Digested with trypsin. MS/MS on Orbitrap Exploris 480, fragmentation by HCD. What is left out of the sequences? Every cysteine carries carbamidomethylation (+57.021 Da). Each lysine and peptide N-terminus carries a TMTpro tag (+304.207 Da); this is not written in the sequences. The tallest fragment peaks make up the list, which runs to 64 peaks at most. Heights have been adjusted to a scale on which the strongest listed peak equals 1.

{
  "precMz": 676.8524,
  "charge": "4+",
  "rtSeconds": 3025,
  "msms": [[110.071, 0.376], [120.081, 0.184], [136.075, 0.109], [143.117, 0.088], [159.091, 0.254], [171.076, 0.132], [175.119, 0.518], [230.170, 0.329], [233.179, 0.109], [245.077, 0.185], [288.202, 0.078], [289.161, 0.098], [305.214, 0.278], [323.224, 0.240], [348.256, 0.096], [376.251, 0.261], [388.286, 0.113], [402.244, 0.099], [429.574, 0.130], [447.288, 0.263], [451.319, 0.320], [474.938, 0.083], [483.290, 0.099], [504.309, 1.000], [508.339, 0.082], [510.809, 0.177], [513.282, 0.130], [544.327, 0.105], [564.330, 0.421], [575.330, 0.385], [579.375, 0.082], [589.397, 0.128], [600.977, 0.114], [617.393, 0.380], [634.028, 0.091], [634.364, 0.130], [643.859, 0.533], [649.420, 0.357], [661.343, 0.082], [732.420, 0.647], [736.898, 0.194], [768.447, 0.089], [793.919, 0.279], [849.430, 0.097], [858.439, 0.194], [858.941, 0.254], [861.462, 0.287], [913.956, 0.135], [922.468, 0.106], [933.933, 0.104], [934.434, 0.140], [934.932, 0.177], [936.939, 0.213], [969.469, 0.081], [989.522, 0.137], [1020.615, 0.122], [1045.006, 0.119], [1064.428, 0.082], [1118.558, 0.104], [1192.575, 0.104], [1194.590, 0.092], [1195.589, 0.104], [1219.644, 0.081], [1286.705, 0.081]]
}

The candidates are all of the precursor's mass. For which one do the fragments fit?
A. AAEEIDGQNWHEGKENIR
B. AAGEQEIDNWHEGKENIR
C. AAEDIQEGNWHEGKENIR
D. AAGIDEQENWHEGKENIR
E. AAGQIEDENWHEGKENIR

D, which is AAGIDEQENWHEGKENIR. Series b and y, matched ions: 14 for A, 15 for B, 14 for C, 21 for D and 17 for E.

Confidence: confident, 99%
Fragment annotation: 175.119 = y1, 288.202 = y2, 402.244 = y3, 1020.615 = y6, 510.809 = y6++, 575.330 = y7++, 1286.705 = y8, 643.859 = y8++, 429.574 = y8+++, 736.898 = y9++, 793.919 = y10++, 858.439 = y11++, 922.468 = y12++, 376.251 = b1, 447.288 = b2, 504.309 = b3, 617.393 = b4, 732.420 = b5, 861.462 = b6, 989.522 = b7, 1118.558 = b8, 513.282 = y4-H2O, 849.430 = y11-H2O++, 913.956 = y12-NH3++, 348.256 = a1, 589.397 = a4, 245.077 = int DE, 110.071 = Imm-H, 159.091 = Imm-W, 305.214 = intact tag, 858.941 = y11++ M+1